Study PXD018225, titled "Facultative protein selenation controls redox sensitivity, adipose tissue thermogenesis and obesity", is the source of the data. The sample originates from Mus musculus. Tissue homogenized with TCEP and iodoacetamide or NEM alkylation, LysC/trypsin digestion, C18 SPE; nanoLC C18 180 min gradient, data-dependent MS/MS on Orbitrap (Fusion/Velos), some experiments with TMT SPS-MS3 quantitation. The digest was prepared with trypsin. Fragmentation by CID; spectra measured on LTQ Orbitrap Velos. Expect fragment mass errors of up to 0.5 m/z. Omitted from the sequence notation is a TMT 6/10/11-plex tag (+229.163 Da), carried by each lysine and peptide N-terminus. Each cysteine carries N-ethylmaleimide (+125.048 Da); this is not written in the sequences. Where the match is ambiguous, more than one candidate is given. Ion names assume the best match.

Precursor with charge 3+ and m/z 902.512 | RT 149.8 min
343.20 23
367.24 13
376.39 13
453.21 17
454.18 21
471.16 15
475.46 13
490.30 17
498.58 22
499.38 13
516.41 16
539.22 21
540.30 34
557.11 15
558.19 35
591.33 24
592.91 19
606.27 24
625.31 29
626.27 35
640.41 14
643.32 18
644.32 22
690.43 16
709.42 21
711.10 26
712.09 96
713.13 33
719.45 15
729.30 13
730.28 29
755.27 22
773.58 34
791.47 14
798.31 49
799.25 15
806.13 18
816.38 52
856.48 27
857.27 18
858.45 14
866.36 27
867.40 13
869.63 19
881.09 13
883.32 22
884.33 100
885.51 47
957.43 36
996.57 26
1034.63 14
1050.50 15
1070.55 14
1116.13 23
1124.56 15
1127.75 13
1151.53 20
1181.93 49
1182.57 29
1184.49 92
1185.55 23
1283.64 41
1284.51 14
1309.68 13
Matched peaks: 343.20 [b1]; 592.91 [y11++]; 606.27 [y5]; 640.41 [b4]; 712.09 [b11++]; 719.45 [y6]; 791.47 [y15++]; 856.48 [y7]; 957.43 [y8]; 996.57 [b7]; 1050.50 [b18++]; 1070.55 [y9]; 1116.13 [b19++]; 1124.56 [b8 or y21-H2O++]; 1151.53 [b20++]; 1181.93 [y22++]; 1184.49 [y11]; 1185.55 [y11 M+1]; 1283.64 [y12]; 1284.51 [y12 M+1]; 1309.68 [b10]
Best hit: LPSLDQLQGQLVGGLTHLMAQTR 99%
Chemical formula: C115[13C]4H202N33[15N]O35S; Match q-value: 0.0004; Protein match: Large ribosomal subunit protein uL10m (Mrpl10, Q3TBW2); Protein's organism: Mus musculus; Observed mass: 2704.514 Da